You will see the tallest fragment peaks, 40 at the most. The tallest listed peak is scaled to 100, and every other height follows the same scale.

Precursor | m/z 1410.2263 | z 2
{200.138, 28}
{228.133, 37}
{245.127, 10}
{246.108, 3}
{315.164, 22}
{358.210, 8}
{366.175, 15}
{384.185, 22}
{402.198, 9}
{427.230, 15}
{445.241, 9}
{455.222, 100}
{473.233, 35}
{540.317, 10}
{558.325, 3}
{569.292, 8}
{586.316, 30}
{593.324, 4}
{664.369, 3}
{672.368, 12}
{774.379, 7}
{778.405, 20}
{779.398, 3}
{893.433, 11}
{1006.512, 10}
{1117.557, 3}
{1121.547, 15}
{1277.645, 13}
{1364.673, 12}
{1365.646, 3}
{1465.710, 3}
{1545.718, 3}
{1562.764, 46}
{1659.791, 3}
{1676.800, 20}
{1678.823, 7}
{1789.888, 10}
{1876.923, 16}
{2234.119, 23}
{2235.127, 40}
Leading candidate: (cam)-AVSSALPFLSINPTSGVDLDNAGEFLK [0.70]
Neutral mass: 2818.438 Da
Fragment ions:
{200.138, 28} [a2]
{228.133, 37} [b2]
{245.127, 10} [int PF]
{246.108, 3} [int SSA]
{315.164, 22} [b3]
{358.210, 8} [int LPF]
{366.175, 15} [unassigned]
{384.185, 22} [b4-H2O]
{402.198, 9} [b4]
{427.230, 15} [unassigned]
{445.241, 9} [a5]
{455.222, 100} [b5-H2O]
{473.233, 35} [b5]
{540.317, 10} [unassigned]
{558.325, 3} [a6]
{569.292, 8} [unassigned]
{586.316, 30} [b6]
{593.324, 4} [y5]
{664.369, 3} [y6]
{672.368, 12} [int PFLSIN]
{774.379, 7} [unassigned]
{778.405, 20} [y7]
{779.398, 3} [unassigned]
{893.433, 11} [y8]
{1006.512, 10} [y9]
{1117.557, 3} [y21++]
{1121.547, 15} [y10]
{1277.645, 13} [y12]
{1364.673, 12} [y13]
{1365.646, 3} [unassigned]
{1465.710, 3} [y14]
{1545.718, 3} [y15-NH3]
{1562.764, 46} [y15]
{1659.791, 3} [y16-NH3]
{1676.800, 20} [y16]
{1678.823, 7} [unassigned]
{1789.888, 10} [y17]
{1876.923, 16} [y18]
{2234.119, 23} [y21]
{2235.127, 40} [y21 M+1]

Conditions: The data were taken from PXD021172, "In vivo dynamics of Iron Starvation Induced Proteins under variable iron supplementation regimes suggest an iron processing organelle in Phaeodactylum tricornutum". The sample was sourced from Phaeodactylum tricornutum. Recorded for this sample: material: cells. Protein cleavage by trypsin. Mass spectrometer used: Q Exactive Plus.